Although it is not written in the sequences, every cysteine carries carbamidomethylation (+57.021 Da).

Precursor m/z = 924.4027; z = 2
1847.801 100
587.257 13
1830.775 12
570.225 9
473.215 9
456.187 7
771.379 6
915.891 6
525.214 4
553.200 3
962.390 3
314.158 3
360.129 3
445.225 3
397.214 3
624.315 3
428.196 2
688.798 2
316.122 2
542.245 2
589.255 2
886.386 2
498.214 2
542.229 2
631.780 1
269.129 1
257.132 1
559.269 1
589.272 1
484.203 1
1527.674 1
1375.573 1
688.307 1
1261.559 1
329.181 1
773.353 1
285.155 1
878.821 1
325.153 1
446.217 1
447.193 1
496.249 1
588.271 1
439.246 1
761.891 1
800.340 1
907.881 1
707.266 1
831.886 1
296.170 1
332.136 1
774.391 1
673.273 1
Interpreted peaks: 285.155 (internal NGL), 332.136 (a(4)), 360.129 (b(4)), 456.187 (b(5)-NH3), 473.215 (b(5)), 570.225 (b(6)-NH3), 587.257 (b(6)), 624.315 (y(5)), 688.307 (y(11)²⁺), 771.379 (y(6)), 773.353 (y(13)²⁺), 915.891 (prec-NH3²⁺), 962.390 (b(9)), 1261.559 (y(10)), 1375.573 (y(11)), 1527.674 (y(13)-H2O), 1847.801 (prec)
Sequences that fit:
* MGNGLNPDYDFWSFGK: probable, 90%
Modifications: none; Precursor error: -4.1 ppm; Bond coverage: 7 of 15; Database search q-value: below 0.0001; Organism: Akkermansia muciniphila; Neutral mass: 1846.791 Da; Order not shown by the fragments: M1-N3, P7-Y9, W12-K16

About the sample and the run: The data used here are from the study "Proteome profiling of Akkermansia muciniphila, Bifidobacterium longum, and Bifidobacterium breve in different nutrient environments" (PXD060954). Organism(s): Akkermansia muciniphila ATCC BAA-835. Experimental condition: strain: ATCC BAA-835; treatment: monoculture; medium: BHI base medium; material: cell pellet; time: 24 h. Proteins were cut into peptides with trypsin. The spectra were recorded on timsTOF Pro.